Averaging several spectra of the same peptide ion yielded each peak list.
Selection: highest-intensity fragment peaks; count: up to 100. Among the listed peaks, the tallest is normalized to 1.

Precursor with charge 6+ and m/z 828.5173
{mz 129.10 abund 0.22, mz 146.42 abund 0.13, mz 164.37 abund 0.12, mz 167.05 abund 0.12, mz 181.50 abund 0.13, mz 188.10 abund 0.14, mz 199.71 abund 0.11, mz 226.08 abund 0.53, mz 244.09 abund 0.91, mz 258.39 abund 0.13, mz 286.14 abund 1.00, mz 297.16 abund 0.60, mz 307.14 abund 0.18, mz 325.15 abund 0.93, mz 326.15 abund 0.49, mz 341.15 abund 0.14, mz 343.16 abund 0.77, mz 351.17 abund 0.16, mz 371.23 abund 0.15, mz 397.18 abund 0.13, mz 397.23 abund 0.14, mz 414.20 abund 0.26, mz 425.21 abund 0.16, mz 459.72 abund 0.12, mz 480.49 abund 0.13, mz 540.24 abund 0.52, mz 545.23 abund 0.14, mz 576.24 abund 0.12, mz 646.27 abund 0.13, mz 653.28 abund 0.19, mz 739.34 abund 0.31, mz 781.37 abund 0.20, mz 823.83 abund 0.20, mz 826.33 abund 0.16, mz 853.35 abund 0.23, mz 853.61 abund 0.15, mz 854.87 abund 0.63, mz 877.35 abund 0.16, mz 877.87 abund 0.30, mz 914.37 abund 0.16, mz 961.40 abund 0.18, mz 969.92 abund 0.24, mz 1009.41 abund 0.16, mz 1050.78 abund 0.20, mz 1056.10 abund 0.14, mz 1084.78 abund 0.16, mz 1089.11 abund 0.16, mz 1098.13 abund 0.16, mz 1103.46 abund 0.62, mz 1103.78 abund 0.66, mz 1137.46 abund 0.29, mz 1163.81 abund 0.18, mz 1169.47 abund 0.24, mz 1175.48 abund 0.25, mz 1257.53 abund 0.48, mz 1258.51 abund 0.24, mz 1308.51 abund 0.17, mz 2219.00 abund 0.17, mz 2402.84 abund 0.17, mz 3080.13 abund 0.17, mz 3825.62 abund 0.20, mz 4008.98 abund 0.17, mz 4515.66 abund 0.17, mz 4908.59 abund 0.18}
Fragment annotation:
  129.10 y1-H2O
  226.08 b2-H2O
  244.09 b2
  307.14 y2
  325.15 b3-H2O
  326.15 internal PNN
  343.16 b3
  397.18 b4-NH3
  414.20 b4
  425.21 internal PNNV
  459.72 y7++
  540.24 internal PNNVD
  646.27 y10++
  653.28 y5
  739.34 b7
  781.37 y6
Candidates, best first:
1. ENVAPNNVDNNGVNTGSGGTM(ox)LHPDGSSM(ox)NNDGM(ox)TKDEEHKNTMC(cam)K | possible, 60%

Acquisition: Species of origin: Escherichia coli. Fragmentation was done with HCD.